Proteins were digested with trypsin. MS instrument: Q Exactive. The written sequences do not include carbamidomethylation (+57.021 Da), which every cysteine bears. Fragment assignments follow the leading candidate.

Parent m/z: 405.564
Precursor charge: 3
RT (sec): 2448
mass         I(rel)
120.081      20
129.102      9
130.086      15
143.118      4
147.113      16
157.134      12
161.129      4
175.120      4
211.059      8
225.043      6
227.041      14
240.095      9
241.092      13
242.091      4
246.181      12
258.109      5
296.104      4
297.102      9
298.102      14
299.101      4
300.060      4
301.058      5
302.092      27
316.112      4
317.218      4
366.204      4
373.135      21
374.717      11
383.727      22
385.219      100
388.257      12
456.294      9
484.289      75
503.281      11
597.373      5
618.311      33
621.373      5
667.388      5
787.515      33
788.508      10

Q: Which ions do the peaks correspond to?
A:
y1: 147.11
y2: 246.18
y3: 317.22
y4: 388.26
y5: 503.28
y6: 618.31
y7++: 366.20
b3: 385.22
b4: 484.29
b5: 597.37
y1-H2O: 129.10
y1-NH3: 130.09
a4: 456.29
int(DAA): 258.11
int(DDAA): 373.14

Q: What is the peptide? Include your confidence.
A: {"RLDVLDDAAVK": "secure, 99%"}